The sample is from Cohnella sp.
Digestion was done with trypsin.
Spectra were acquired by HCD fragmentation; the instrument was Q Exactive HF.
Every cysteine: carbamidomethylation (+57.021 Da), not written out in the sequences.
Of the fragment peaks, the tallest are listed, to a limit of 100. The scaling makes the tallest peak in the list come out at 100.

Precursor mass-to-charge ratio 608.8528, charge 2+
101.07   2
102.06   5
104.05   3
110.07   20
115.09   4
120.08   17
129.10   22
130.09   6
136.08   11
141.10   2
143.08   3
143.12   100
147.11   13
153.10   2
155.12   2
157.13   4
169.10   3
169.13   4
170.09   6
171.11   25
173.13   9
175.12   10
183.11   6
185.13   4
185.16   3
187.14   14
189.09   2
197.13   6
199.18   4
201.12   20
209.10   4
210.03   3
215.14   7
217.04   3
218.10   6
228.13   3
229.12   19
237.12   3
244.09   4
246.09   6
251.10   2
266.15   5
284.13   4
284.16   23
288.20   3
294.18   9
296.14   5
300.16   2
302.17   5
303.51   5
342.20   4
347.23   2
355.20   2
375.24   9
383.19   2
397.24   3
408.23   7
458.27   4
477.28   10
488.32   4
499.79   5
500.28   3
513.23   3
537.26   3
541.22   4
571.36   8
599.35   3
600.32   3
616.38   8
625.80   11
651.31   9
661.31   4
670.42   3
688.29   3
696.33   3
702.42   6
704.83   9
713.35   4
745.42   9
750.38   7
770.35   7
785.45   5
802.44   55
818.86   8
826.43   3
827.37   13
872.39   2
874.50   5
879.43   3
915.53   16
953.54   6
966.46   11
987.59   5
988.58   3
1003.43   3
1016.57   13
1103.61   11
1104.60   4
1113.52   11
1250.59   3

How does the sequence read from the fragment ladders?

At charge 2+, a precursor m/z of 608.8528 gives a neutral mass of 1215.691 Da.

y series, C-terminal residue first, counted from water plus a proton (19.018):
y1 175.12: +156.10 = R
y2 288.20: +113.08 = L/I
y3 375.24: +87.04 = S
y4 488.32: +113.08 = L/I
y5 616.38: +128.06 = Q
y6 745.42: +129.04 = E
y7 802.44: +57.02 = G
y8 915.53: +113.09 = L/I
y9 1016.57: +101.04 = T
y10 1103.61: +87.04 = S
Step from the final y ion to the whole peptide (MH+): 113.09 = L/I

Beginning at a proton (1.007), read the b ions from the N-terminus:
b2 201.12: +200.11 = tentatively L/I + S, or T + V, order unknown
b3 302.17: +101.05 = T

Peptide: ISTIGEQISIR | calculated mass: 1215.682 Da. The masses do not tell L from I, so that choice is not read from the ladders.

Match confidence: firm
Ion assignments: {"101.07": "immonium Q", "102.06": "immonium E", "173.13": "a2", "175.12": "y1", "183.11": "b2-18", "201.12": "b2", "284.16": "b3-18", "288.20": "y2", "300.16": "internal IGE", "302.17": "b3", "375.24": "y3", "397.24": "b4-18", "458.27": "y8(2+)", "488.32": "y4", "499.79": "y9-18(2+)", "500.28": "y9-17(2+)", "599.35": "y5-17", "616.38": "y5", "745.42": "y6", "802.44": "y7", "915.53": "y8", "1016.57": "y9", "1103.61": "y10"}